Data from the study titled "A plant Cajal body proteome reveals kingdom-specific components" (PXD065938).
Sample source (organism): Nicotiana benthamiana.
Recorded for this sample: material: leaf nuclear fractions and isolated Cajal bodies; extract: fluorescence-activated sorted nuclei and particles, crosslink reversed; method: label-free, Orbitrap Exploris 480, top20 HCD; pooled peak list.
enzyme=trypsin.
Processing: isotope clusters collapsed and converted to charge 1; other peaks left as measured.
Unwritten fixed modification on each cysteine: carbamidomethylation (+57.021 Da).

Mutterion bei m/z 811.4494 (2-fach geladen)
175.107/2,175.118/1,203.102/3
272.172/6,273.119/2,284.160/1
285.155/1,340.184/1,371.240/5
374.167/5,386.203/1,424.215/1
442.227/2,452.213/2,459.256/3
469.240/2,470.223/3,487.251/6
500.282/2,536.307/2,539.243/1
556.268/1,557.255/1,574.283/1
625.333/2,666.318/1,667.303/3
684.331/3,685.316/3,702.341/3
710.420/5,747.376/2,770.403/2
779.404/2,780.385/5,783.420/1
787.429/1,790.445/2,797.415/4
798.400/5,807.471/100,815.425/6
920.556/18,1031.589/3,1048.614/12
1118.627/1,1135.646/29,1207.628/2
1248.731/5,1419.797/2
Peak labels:
mz,ion
175.12,y1
272.17,y2
371.24,y3
500.28,y4
710.42,y6
807.47,y7
920.56,y8
1048.61,y9
1135.65,y10
1248.73,y11
1419.80,y13
203.10,b2
374.17,b4
487.25,b5
574.28,b6
702.34,b7
815.43,b8
790.45,y7-NH3
1031.59,y9-NH3
1118.63,y10-NH3
469.24,b5-H2O
470.22,b5-NH3
556.27,b6-H2O
557.26,b6-NH3
684.33,b7-H2O
685.32,b7-NH3
797.42,b8-H2O
798.40,b8-NH3
175.11,a2
459.26,a5
787.43,a8
273.12,int. TGN
285.16,int. GNL
340.18,int. PLE
386.20,int. TGNL
536.31,int. PPLEV
Sequence: TTGNLSQLPPLEVPR
Conf.: 0.99
Modified residues: none | Precursor error: +0.4 ppm | Matched intensity: 90% | Bond coverage: 11 of 14 | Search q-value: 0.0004 | From protein: Harpin binding protein 1 (HBP1, E0X584) | Protein positions: 221-235 | Order taken from the database: G3-N4, P10-L11